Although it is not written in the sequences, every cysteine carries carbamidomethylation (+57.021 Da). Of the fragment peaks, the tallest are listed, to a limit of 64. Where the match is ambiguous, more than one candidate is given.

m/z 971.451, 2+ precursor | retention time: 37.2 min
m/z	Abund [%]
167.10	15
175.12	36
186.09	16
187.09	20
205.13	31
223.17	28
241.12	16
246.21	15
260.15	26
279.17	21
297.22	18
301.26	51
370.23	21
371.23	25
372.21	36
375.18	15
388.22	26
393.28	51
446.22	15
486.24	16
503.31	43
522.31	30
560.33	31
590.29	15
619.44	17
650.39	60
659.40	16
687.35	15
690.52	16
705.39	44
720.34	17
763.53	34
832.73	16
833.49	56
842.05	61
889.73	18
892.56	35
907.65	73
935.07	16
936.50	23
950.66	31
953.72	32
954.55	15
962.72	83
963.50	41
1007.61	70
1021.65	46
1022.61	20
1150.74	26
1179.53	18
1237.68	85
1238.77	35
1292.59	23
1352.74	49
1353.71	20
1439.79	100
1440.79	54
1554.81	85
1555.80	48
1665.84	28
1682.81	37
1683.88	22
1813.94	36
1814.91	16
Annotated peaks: y1 at 175.12, b2 at 260.15, b3-H2O at 370.23, b3-NH3 at 371.23, b3 at 388.22, y3 at 393.28, b4-NH3 at 486.24, b4 at 503.31, y4 at 522.31, b5 at 590.29, y10 2+ at 619.44, y5 at 650.39, b6-H2O at 687.35, b6 at 705.39, y12 2+ at 720.34, y6 at 763.53, y14 2+ at 842.05, y7 at 892.56, y15 2+ at 907.65, p-H2O 2+ at 962.72, y8 at 1021.65, y8 iso1 at 1022.61, y9 at 1150.74, b10 at 1179.53, y10 at 1237.68, y10 iso1 at 1238.77, b11 at 1292.59, y11 at 1352.74, y11 iso1 at 1353.71, y12 at 1439.79, y12 iso1 at 1440.79, y13 at 1554.81, y13 iso1 at 1555.80, y14-NH3 at 1665.84, y14 at 1682.81, y14 iso1 at 1683.88, y15 at 1813.94, y15 iso1 at 1814.91
Top candidate: KMQDSDSEEEIKEAFR, confident, 99%
Modifications: none | Theoretical neutral mass: 1940.8786 Da | Explained intensity: 68% | Backbone bonds with an ion: 14 of 15 | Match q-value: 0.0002 | Source protein: Calmodulin (P69097) | Organism: Trypanosoma brucei | Precursor neutral mass: 1940.887 Da | Residues the ladder does not order: A14-F15

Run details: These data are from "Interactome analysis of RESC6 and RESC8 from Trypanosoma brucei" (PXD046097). Organism of origin: Trypanosoma brucei. Experimental condition: strain: procyclic form 29-13; material: mitochondrial extract; extract: streptavidin pulldown of biotinylated proteins; genotype: RESC8-TurboID, RESC14 RNAi. The proteins underwent trypsin digestion. MS/MS on Orbitrap Fusion Lumos, fragmentation by HCD. Fragment tolerance: 0.5 m/z.